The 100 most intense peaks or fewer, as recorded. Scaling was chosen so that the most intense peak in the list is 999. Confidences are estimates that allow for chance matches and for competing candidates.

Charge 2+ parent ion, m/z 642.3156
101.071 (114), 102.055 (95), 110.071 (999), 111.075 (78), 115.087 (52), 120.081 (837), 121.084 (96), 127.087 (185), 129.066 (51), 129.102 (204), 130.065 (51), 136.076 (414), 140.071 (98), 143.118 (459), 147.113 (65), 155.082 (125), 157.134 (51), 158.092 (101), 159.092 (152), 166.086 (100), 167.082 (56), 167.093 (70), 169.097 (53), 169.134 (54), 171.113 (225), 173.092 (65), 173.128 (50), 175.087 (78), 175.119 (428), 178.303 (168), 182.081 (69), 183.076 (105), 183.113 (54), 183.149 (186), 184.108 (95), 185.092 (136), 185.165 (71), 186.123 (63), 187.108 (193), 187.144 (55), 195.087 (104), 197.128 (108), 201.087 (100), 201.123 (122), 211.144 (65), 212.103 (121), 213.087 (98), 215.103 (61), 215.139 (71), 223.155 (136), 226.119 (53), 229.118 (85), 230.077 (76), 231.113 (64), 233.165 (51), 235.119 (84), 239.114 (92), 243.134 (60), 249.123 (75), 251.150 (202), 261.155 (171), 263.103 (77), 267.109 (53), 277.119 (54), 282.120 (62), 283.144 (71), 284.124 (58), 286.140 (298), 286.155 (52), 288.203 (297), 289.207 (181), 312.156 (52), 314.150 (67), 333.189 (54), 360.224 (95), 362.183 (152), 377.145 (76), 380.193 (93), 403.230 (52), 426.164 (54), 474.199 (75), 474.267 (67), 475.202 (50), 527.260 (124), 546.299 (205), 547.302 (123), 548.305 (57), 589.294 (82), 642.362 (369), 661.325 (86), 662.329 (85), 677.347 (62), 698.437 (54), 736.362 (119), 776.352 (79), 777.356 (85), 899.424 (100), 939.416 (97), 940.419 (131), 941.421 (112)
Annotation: 147.113 y1 +K, 261.155 y3 +GG, 360.224 y4 +V, 474.267 y5 +N, 589.294 y6 +D, 736.362 y7 +F, 899.424 y8 +Y, 171.113 b2 +GI, 286.140 b3 +D, 129.102 y1-H2O, 186.123 y2-H2O, 187.108 y2-NH3, 143.118 a2, 377.145 internal FDN, 426.164 internal YFD, 120.081 Imm-F, 136.076 Imm-Y, 121.084 Imm-F 13C
Best match: GIDVYFDNVGGK
Certainty: 99%
Molecular formula: C58H86N14O19
Mass error: -2.1 ppm
Bonds covered: 9 of 11
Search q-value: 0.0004
Residues the ladder does not order: G1-I2

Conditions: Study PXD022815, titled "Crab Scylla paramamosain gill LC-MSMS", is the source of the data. The material is from Scylla paramamosain. Proteolysis: trypsin. Setup: Orbitrap Fusion Lumos, HCD.